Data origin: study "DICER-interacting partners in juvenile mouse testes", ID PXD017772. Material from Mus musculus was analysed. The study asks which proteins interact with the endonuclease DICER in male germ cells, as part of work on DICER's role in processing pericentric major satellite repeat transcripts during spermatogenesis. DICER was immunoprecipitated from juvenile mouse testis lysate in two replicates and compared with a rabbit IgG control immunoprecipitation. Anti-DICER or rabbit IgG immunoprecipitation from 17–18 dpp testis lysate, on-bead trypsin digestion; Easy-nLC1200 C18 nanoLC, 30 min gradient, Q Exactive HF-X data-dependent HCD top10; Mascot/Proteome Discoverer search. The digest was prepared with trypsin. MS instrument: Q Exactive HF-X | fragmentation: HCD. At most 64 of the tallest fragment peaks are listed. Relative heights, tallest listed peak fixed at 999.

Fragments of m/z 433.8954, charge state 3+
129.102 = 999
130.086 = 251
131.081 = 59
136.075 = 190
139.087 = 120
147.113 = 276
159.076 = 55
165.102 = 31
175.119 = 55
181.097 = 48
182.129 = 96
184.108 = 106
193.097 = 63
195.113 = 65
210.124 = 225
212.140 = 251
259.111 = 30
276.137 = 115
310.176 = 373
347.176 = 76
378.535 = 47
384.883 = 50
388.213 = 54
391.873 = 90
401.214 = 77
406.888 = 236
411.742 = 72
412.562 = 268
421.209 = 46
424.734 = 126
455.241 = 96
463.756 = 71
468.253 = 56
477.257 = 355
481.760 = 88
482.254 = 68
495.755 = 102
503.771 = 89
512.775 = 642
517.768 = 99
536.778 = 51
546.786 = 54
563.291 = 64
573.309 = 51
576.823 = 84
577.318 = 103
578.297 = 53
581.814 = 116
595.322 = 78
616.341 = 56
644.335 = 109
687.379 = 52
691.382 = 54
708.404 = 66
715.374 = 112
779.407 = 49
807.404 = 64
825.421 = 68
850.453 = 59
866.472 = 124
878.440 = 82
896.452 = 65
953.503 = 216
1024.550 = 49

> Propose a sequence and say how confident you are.
M(+15.99)KASGTLREYK (near certain)

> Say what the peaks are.
147.113 -> y1; 310.176 -> y2; 595.322 -> y4; 708.404 -> y5; 866.472 -> y7; 953.503 -> y8; 477.257 -> y8++; 1024.550 -> y9; 512.775 -> y9++; 576.823 -> y10++; 384.883 -> y10+++; 276.137 -> b2; 347.176 -> b3; 495.755 -> b9++; 129.102 -> y1-H2O; 130.086 -> y1-NH3; 421.209 -> y3-H2O; 578.297 -> y4-NH3; 691.382 -> y5-NH3; 424.734 -> y7-H2O++; 468.253 -> y8-H2O++; 503.771 -> y9-H2O++; 212.140 -> b2-CH4SO; 259.111 -> b2-NH3; 412.562 -> precursor-CH4SO+++; 131.081 -> internal-AS-CO; 159.076 -> internal-AS; 136.075 -> imm(Y)